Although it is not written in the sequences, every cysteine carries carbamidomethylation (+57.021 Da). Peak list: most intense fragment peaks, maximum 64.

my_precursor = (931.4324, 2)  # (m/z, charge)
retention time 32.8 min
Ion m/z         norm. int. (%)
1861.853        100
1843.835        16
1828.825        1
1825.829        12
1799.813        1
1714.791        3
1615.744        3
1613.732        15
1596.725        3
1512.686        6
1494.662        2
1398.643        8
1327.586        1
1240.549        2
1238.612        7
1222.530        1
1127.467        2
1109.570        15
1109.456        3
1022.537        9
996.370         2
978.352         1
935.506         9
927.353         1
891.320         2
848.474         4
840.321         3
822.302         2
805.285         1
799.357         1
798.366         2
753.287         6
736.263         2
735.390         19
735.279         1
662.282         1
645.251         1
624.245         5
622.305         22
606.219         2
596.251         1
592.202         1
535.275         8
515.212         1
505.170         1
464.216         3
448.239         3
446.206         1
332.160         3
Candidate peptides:
1) FTTNCESSSILSSTEAK: 0.99
PTMs: only the fixed ones
Theoretical neutral mass: 1860.8411 Da
Mass error: +4.9 ppm
Bond coverage: 13 of 16
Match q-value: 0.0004
Neutral mass: 1860.850 Da
Termini: one end was not made by the enzyme
Annotated peaks:
  332.160 b3-H2O
  446.206 b4-H2O
  448.239 y4
  464.216 b4
  505.170 int TNCE
  535.275 y5
  596.251 a5
  622.305 y6
  624.245 b5
  735.279 b6-H2O
  735.390 y7
  736.263 b6-NH3
  753.287 b6
  798.366 y15-H2O(2+)
  840.321 b7
  848.474 y8
  927.353 b8
  935.506 y9
  996.370 b9-H2O
  1022.537 y10
  1109.456 b10-H2O
  1109.570 y11
  1127.467 b10
  1238.612 y12
  1240.549 b11
  1327.586 b12
  1398.643 y13
  1512.686 y14
  1613.732 y15
  1714.791 y16
  1861.853 precursor

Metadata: Sample organism: Chryseobacterium nematophagum. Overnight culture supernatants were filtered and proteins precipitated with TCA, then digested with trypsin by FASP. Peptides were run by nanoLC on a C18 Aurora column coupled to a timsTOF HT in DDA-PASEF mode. Recorded for this sample: material: culture supernatant (secreted proteins); genotype: wild type; time: overnight culture; extract: TCA precipitation. Enzyme used for proteolysis: trypsin. Data were collected on timsTOF HT.